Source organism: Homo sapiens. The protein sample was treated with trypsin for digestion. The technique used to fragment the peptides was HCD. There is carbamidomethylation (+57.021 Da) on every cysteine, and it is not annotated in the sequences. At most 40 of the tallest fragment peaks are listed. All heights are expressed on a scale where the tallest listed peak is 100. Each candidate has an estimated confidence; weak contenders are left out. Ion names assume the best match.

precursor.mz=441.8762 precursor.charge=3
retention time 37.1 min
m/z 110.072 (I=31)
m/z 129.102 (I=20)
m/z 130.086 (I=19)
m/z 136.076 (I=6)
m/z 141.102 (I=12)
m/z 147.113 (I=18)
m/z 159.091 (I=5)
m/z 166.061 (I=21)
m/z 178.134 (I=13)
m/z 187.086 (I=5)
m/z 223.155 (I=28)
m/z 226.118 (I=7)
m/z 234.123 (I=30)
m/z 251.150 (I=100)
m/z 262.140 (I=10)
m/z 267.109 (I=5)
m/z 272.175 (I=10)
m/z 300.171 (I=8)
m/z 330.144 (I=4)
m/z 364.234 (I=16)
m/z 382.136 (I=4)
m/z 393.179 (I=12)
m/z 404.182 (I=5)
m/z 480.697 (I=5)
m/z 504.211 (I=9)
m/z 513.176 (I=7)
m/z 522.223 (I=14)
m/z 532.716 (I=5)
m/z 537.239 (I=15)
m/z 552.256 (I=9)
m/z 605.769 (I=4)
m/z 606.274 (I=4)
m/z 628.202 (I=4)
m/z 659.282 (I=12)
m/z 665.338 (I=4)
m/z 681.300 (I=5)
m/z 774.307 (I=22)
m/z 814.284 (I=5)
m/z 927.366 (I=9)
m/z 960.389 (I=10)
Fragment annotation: 147.113 y1; 262.140 y2; 393.179 y3; 522.223 y4; 659.282 y5; 330.144 y5++; 774.307 y6; 960.389 y7; 480.697 y7++; 537.239 y8++; 605.769 y9++; 404.182 y9+++; 251.150 b2; 364.234 b3; 665.338 b5; 129.102 y1-H2O; 130.086 y1-NH3; 504.211 y4-H2O; 223.155 a2; 267.109 internal HE; 272.175 internal LW-CO; 300.171 internal LW; 382.136 internal DHE; 513.176 internal DHEM; 552.256 internal HLWD; 110.072 immonium H; 159.091 immonium W; 606.274 y9++ isotope
Potential peptides:
* LHLWDHEMN[+0.9840]K (confidence 99%)
Intensity explained: 77%; Bonds covered: 9 of 9; Protein's organism: Homo sapiens; Stretches of unproven order: none